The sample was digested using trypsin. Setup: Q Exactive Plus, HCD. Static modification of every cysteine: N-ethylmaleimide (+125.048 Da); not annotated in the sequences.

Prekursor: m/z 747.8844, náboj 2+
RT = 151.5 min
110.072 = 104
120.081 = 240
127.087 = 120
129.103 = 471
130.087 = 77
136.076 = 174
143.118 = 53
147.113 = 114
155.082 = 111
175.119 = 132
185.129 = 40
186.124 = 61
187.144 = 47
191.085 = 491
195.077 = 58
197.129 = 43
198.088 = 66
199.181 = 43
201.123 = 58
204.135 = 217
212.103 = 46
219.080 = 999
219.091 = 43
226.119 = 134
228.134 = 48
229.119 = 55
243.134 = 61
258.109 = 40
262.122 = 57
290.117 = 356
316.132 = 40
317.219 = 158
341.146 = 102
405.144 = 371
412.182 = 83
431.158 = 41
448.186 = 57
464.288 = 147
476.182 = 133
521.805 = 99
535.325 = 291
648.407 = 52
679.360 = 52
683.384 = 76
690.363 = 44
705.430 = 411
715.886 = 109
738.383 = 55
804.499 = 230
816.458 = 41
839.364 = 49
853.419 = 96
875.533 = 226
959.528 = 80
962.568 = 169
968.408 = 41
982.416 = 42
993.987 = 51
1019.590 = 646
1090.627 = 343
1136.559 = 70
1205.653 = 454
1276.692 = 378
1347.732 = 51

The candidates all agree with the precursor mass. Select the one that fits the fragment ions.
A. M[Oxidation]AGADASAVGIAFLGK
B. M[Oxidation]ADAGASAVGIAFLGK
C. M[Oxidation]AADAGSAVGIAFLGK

C fits best. Matching the b and y ions to the spectrum gives 13 for A, 15 for B and 19 for C.

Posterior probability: 0.99
Fragment annotation:
* 219.080 = b2+
* 1019.590 = y11+
* 191.085 = a2+
* 129.103 = y1-H2O+
* 1205.653 = y13+
* 705.430 = y7+
* 1276.692 = y14+
* 405.144 = b4+
* 290.117 = b3+
* 1090.627 = y12+
* 535.325 = y5+
* 120.081 = imm(F)
* 804.499 = y8+
* 875.533 = y9+
* 204.135 = y2+
* 962.568 = y10+
* 317.219 = y3+
* 464.288 = y4+
* 226.119 = b3-CH4SO+
* 476.182 = b5+
* 147.113 = y1+
* 155.082 = b2-CH4SO+
* 715.886 = prec-CH4SO++
* 341.146 = b4-CH4SO+
* 412.182 = b5-CH4SO+
* 130.087 = y1-NH3+
* 186.124 = y2-H2O+
* 262.122 = a3+
* 448.186 = a5+
* 648.407 = y6+
* 1347.732 = y15+
* 228.134 = internal-AVG
* 258.109 = internal-AAD
* 185.129 = internal-IA